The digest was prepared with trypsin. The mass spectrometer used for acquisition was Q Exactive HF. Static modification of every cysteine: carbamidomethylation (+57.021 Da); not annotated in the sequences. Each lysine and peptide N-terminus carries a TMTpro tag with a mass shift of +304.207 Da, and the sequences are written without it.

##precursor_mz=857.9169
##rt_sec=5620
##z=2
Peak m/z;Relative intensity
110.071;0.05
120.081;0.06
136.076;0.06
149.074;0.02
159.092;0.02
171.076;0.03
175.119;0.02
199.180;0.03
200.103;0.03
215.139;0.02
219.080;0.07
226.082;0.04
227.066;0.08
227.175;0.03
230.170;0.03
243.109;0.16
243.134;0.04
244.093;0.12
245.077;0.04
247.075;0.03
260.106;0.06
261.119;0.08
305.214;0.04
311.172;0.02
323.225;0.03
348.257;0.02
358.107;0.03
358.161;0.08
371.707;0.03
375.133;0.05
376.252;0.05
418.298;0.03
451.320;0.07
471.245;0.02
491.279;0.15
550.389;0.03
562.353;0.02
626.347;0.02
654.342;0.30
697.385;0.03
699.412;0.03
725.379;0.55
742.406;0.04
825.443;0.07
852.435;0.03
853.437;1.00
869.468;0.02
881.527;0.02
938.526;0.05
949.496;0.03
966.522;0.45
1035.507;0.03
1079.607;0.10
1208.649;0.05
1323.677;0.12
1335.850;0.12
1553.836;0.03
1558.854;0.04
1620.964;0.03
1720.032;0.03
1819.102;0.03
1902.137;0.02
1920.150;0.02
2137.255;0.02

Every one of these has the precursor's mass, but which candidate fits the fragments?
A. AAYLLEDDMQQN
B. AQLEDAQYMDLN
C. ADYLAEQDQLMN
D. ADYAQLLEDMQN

D
Tally of matched b and y ions: 2 for A, 1 for B, 3 for C and 10 for D.

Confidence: very high, 99%
Explained peaks:
136.076: imm Y
199.180: int. LL-CO
200.103: int. AQ
215.139: int. LE-CO
219.080: int. DM-CO
227.066: int. ED-H2O
227.175: int. LL
243.109: y(2)-H2O
243.134: int. LE
244.093: y(2)-NH3
245.077: int. ED
247.075: int. DM
260.106: int. MQ
261.119: y(2)
305.214: whole tag
348.257: a(1)
358.161: int. LED
375.133: y(3)-NH3
376.252: b(1)
471.245: int. LLED
491.279: b(2)
626.347: a(3)
654.342: b(3)
697.385: a(4)
725.379: b(4)
825.443: a(5)
853.437: b(5)
938.526: a(6)
949.496: b(6)-NH3
966.522: b(6)
1079.607: b(7)
1208.649: b(8)
1323.677: b(9)